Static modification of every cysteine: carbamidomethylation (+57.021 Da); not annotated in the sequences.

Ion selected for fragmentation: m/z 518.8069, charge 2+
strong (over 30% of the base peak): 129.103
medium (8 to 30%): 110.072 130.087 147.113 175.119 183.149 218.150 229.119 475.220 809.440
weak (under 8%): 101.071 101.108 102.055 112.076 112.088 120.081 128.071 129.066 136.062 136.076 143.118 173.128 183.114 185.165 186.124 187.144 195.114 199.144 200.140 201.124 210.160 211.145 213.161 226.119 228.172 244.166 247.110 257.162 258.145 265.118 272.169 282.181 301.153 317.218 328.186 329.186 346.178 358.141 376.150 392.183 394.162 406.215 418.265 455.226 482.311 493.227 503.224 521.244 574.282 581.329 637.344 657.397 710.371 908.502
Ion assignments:
147.113 → y1
218.150 → y2
317.218 → y3
418.265 → y4
581.329 → y5
710.371 → y6
809.440 → y7
908.502 → y8
228.172 → b2
129.103 → y1-H2O
130.087 → y1-NH3
200.140 → y2-H2O
201.124 → y2-NH3
210.160 → b2-H2O
211.145 → b2-NH3
101.108 → a1
328.186 → internal VVE
376.150 → internal EYT-H2O
392.183 → internal VEY
394.162 → internal EYT
493.227 → internal VEYT
102.055 → imm. E
136.076 → imm. Y
Rank 1: KVVEYTVAK [99%]
Share of listed intensity explained: 62%; Cleavages seen: 8 of 8; Species: Neurospora crassa; Precursor neutral mass: 1035.599 Da; Stretches of unproven order: none

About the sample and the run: Source species: Neurospora crassa. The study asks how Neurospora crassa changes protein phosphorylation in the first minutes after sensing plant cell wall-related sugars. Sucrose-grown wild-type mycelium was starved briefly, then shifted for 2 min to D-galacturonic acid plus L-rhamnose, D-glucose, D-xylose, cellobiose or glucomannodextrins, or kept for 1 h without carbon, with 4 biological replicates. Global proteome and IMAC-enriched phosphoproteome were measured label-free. The sample: strain: FGSC 2489; genotype: wild type; medium: Vogel's salts, pre-grown on 2% sucrose; treatment: D-galacturonic acid + L-rhamnose; dose: 1 mM each; time: 2 minute. Proteins were proteolysed with trypsin. The instrument used was Q Exactive.